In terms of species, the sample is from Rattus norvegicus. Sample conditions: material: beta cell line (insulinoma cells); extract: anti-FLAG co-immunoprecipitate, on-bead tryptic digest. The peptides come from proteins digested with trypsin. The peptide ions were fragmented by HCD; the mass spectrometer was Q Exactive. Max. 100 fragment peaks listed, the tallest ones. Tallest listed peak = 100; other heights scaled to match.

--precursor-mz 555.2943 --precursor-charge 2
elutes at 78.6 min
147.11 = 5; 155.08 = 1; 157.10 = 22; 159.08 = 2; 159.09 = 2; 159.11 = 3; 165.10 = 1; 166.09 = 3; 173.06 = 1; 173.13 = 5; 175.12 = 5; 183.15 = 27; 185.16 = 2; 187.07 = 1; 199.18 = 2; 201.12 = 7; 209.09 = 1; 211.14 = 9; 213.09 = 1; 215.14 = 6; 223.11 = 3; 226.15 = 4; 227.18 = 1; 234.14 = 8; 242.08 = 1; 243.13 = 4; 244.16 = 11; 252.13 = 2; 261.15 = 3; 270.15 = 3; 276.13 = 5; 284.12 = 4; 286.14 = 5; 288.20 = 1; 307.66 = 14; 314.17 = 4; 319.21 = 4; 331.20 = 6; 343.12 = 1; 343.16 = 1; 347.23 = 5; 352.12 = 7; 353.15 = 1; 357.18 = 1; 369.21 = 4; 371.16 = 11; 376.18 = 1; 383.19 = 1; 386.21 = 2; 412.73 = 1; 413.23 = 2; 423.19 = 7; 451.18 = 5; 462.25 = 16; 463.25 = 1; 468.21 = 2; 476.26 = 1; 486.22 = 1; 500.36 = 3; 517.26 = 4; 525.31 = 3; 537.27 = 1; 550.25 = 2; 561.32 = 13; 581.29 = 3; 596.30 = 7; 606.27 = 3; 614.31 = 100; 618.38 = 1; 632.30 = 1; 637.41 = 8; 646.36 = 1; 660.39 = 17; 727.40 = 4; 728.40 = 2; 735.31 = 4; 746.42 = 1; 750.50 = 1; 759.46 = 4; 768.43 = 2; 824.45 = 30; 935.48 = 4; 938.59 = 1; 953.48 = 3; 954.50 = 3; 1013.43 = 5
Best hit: (carb)-IEPIPGESPK, good
PTMs: carbamylation on the N-terminus | Monoisotopic mass: 1108.5764 Da | Bonds covered: 8 of 9 | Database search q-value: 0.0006 | Order not fixed by the main ion series: G6-E7
Peak identities:
| m/z | ion |
|---|---|
| 147.11 | y1 |
| 244.16 | y2 |
| 331.20 | y3 |
| 517.26 | y5 |
| 614.31 | y6 |
| 307.66 | y6^2+ |
| 727.40 | y7 |
| 824.45 | y8 |
| 412.73 | y8^2+ |
| 157.10 | b1 |
| 286.14 | b2 |
| 383.19 | b3 |
| 226.15 | y2-18 |
| 314.17 | y3-17 |
| 596.30 | y6-18 |
| 935.48 | y9-18 |
| 155.08 | internal PG |
| 159.08 | internal GE-28 |
| 183.15 | internal PI-28 |
| 187.07 | internal GE |
| 211.14 | internal PI |
| 284.12 | internal PGE |
| 371.16 | internal PGES |
| 468.21 | internal PGESP |
| 581.29 | internal PIPGES |